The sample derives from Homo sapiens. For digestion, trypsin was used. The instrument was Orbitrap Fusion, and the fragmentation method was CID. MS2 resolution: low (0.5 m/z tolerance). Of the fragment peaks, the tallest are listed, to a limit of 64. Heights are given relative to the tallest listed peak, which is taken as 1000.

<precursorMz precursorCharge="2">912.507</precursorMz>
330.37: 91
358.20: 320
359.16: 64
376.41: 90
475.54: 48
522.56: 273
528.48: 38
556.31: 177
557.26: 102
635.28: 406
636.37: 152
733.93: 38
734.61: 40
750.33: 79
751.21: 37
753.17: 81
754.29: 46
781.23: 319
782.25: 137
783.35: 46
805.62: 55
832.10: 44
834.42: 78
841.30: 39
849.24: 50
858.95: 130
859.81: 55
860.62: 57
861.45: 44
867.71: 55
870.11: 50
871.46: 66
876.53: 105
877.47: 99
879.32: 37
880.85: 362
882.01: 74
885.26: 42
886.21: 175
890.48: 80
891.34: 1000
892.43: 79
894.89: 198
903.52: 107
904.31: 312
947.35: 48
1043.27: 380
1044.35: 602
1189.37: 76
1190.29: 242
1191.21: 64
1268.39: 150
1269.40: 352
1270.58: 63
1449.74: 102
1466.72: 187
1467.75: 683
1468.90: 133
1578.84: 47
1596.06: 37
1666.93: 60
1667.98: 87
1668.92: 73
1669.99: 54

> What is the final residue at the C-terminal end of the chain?
Lysine, written K.

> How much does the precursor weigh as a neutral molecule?
The calculation (m/z − 1.00728) × 2 returns 1822.999 Da.

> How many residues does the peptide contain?
Its length is 12 residues.

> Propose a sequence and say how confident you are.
{"(tmt)-QPTPQPPVDC(cam)VK(tmt)": 0.99}

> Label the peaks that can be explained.
376.41 -> y1 | 635.28 -> y3 | 750.33 -> y4 | 849.24 -> y5 | 1043.27 -> y7 | 522.56 -> y7++ | 1268.39 -> y9 | 1466.72 -> y11 | 733.93 -> y11++ | 358.20 -> b1 | 556.31 -> b3 | 781.23 -> b5 | 1189.37 -> b9 | 1449.74 -> y11-NH3 | 330.37 -> a1 | 753.17 -> a5 | 903.52 -> precursor-H2O++ | 904.31 -> precursor-NH3++ | 751.21 -> y4 iso1 | 782.25 -> b5 iso1

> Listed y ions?
y1, y3, y4, y5, y7, y9 and y11.